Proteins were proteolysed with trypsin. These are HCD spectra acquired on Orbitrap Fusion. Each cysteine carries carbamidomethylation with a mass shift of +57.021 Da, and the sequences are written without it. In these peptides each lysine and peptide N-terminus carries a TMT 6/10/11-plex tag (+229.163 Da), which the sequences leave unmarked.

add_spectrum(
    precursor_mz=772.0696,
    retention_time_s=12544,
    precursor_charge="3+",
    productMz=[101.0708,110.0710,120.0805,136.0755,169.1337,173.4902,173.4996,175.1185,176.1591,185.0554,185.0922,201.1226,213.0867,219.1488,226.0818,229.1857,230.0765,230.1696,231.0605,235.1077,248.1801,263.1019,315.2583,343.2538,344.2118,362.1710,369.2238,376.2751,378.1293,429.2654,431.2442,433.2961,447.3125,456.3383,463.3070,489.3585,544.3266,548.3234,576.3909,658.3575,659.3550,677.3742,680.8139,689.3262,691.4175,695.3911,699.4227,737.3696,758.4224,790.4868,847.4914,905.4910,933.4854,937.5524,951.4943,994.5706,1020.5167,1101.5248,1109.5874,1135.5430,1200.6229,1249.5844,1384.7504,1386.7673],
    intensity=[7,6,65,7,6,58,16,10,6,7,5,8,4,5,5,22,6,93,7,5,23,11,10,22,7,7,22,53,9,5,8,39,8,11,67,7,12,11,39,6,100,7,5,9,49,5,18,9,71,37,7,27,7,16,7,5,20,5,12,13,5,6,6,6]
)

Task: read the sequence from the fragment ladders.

Precursor m/z 772.0696, charge 3+, neutral mass 2313.187 Da.

y ladder from the C-terminus, baseline water + proton = 19.018:
y1 376.2751: +357.2573 = K(+229.16)
y2 463.3070: +87.0319 = S
y3 576.3909: +113.0839 = L/I
y4 691.4175: +115.0266 = D
y5 790.4868: +99.0693 = V
y6 937.5524: +147.0656 = F
From the final y ion to the full peptide (MH+): 1376.64 = a gap (residues unknown)

Start at 1.007 (a proton) and follow the b series from the N-terminus:
b1 344.2118: +343.2045 = N with the terminal +229.16
b2 431.2442: +87.0324 = S
b3 544.3266: +113.0824 = L/I
b4 659.3550: +115.0284 = D
b5 758.4224: +99.0674 = V
b6 905.4910: +147.0686 = F
b7 1020.5167: +115.0257 = D
b8 1135.5430: +115.0263 = D
b9 1249.5844: +114.0414 = N

The complement of y 937.5524 lies 128.06 from b 1249.5844: Q

This spectrum was matched to NSLDVFDDNQFVDISK, which has a computed mass of 2313.189 Da. Note that the steps do not separate L from I.

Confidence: secure
Ion assignments:
659.3550,b4
230.1696,cleaved tag
758.4224,b5
463.3070,y2
120.0805,imm F
376.2751,y1
691.4175,y4
576.3909,y3
790.4868,y5
905.4910,b6
1020.5167,b7
937.5524,y6
1135.5430,b8
544.3266,b3
263.1019,int. FD
378.1293,int. FDD
201.1226,int. SL
431.2442,b2
362.1710,int. DVF
344.2118,b1
101.0708,imm Q
231.0605,int. DD
1249.5844,b9
230.0765,int. DN
235.1077,int. FD-CO